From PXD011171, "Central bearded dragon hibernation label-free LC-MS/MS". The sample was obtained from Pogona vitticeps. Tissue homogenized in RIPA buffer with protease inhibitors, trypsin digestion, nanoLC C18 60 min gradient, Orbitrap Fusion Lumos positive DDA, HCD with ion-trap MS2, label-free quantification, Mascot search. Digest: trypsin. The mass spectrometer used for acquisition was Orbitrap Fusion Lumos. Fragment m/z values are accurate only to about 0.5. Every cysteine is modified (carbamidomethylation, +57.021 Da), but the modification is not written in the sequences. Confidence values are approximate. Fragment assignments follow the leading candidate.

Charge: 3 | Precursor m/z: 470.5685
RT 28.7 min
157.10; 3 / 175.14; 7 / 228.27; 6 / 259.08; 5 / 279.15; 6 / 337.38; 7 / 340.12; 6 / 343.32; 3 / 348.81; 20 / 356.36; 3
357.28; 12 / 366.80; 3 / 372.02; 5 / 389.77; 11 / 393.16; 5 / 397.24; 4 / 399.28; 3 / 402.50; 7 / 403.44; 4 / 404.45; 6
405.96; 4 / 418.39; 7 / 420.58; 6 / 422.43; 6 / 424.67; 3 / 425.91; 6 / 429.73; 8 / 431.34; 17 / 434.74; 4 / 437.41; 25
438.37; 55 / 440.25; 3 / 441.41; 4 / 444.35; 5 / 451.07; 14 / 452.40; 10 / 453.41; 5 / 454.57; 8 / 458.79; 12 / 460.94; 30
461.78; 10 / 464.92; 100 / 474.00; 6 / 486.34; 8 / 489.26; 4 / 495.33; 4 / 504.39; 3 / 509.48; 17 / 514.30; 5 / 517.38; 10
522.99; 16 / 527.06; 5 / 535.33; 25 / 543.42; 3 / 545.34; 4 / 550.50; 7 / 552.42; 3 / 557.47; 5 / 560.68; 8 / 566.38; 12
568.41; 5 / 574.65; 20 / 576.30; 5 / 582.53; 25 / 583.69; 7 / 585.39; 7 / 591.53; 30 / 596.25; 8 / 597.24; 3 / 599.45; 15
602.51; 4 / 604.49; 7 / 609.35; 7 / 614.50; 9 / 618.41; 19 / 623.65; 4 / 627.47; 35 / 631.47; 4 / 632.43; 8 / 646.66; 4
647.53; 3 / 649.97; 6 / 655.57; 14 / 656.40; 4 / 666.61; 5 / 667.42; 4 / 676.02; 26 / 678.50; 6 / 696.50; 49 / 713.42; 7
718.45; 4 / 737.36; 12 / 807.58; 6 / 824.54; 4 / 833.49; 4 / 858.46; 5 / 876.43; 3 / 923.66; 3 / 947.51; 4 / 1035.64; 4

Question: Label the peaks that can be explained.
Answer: y1 +R at 175.14 | y3 +MS at 393.16 | y5 +AA at 535.33 | y7 +SD at 737.36 | y11³⁺ at 389.77 | y12²⁺ +S at 627.47 | b5 at 517.38 | b8²⁺ +RSD at 438.37 | b10²⁺ +AA at 509.48 | b11²⁺ or y11-H2O²⁺ at 574.65 | b12²⁺ or y12-H2O²⁺ at 618.41

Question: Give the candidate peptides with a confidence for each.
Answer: RSSSVRSDAAMSR - 99%

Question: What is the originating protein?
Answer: Junctophilin (JPH1, A0A6J0TAR7), residues 235 to 247.

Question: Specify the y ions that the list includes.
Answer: y1, y3, y5, y7, y11 and y12.